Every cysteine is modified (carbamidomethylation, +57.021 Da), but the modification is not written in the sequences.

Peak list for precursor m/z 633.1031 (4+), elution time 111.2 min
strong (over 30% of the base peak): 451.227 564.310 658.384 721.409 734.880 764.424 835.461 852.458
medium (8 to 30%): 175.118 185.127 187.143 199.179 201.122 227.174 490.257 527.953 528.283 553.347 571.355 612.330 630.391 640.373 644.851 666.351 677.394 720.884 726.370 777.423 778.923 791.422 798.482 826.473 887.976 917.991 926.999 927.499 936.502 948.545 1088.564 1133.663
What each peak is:
- y1 +R, 175.118
- y3 +FE, 451.227
- y4 +L, 564.310
- y5 +I, 677.394
- y6 +S, 764.424
- y7 +A, 835.461
- y8 +L, 948.545
- y12++, 721.409
- y13++ +D, 778.923
- y14++ +F, 852.458
- y15++ +A, 887.976
- y16++ +P, 936.502
- b5, 571.355
- b6 +S, 658.384
- b8 +PA, 826.473
- b10 +FD, 1088.564
- b12++ +SR, 666.351
- b13++ +H, 734.880
- b13+++, 490.257
- b14++ +I, 791.422
- b14+++, 527.953
- b17++ +LAS, 926.999
- y16-H2O++, 927.499
- b5-H2O, 553.347
- b6-H2O, 640.373
- b13-NH3++, 726.370
- b17-H2O++, 917.991
- a6, 630.391
- a8, 798.482
- LA internal, 185.127
- IL-CO internal, 199.179
- SI internal, 201.122
- IL internal, 227.174
- b14+++ iso1, 528.283
Sequence: TRVITSPAFDSRHILASILFER - confident, 99%
Mods: none | Precursor mass error: -1.2 ppm | Matched intensity: 93% | Bond coverage: 15 of 21 | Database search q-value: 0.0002

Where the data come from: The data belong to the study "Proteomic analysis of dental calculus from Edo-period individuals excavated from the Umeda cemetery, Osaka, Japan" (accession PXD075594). Sample conditions: organism: Homo sapiens; material: dental calculus (archaeological). Peptides were generated by digestion with trypsin. Instrument: Q Exactive Plus; fragmentation: HCD.